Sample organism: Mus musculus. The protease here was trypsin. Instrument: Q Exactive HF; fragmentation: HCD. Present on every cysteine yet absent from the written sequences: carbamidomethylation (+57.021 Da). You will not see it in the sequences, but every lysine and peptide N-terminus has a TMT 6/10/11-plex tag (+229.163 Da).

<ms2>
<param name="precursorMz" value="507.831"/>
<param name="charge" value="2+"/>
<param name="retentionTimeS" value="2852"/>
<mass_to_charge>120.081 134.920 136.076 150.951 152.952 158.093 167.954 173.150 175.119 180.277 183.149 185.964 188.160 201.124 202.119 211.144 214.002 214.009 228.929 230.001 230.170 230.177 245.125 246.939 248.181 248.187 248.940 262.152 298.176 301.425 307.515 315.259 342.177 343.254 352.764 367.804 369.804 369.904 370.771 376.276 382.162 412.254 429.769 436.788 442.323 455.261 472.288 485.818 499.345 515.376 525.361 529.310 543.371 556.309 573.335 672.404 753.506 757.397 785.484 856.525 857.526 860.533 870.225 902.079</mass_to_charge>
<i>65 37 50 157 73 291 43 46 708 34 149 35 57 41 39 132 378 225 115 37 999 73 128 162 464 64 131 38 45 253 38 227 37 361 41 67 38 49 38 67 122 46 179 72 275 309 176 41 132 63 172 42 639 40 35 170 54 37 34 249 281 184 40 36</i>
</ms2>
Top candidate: LVTPLSR (confidence 95%)
Calculated monoisotopic mass: 1013.6436 Da; Share of listed intensity explained: 50%; Cleavages seen: 5 of 6; Order not shown by the fragments: P4-L5
Ions assigned: whole tag 230.17, y1 175.12, b3 543.37, b1 343.25, y4-NH3 455.26, y1-NH3 158.09, b2 442.32, a1 315.26, y4 472.29, b3-H2O 525.36, y6 672.40, y2-NH3 245.13, a3 515.38, b5 753.51, int. VTP 298.18, y5-NH3 556.31, y2 262.15, y5 573.34